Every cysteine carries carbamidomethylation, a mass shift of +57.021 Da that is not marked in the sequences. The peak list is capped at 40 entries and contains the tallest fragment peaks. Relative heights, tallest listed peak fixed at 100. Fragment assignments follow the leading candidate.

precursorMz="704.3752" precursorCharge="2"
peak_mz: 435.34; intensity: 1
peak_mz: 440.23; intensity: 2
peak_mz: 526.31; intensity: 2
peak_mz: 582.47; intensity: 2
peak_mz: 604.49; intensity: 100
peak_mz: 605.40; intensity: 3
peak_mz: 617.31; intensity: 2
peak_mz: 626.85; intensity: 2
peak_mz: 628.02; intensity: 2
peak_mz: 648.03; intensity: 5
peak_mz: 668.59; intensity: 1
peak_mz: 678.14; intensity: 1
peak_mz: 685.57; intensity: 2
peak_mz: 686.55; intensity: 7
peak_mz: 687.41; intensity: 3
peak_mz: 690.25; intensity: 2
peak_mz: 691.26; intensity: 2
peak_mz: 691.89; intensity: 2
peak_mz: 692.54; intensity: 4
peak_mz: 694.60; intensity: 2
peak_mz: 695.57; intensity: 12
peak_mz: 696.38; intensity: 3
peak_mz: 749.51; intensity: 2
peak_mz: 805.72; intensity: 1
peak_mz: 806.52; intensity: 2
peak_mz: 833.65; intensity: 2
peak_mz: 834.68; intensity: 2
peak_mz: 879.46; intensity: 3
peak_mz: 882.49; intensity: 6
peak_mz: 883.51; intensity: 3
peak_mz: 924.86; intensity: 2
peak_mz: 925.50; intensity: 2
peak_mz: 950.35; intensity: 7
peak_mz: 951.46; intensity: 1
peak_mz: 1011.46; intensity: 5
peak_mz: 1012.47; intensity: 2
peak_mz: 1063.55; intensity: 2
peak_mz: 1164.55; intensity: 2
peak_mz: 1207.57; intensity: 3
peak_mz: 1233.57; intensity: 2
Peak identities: 604.49 y9²⁺; 695.57 prec-H2O²⁺; 882.49 y6; 648.03 y10²⁺; 1011.46 y7; 883.51 y6 isotope; 1207.57 y9; 1233.57 b10; 1012.47 y7 isotope
Match: ISPVEWNFFLR [0.99]
Mods: none; Molecular formula: C69H98N16O16; Calculated mass: 1406.7347 Da; Precursor error: +0.8 ppm; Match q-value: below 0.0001; Order not shown by the fragments: P3-V4, W6-L10

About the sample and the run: The sample was taken from Magallana gigas. The sample: material: gill mitochondria; extract: phosphoprotein-enriched mitochondrial proteins. Proteolysis: trypsin. Expect fragment mass errors of up to 0.5 m/z.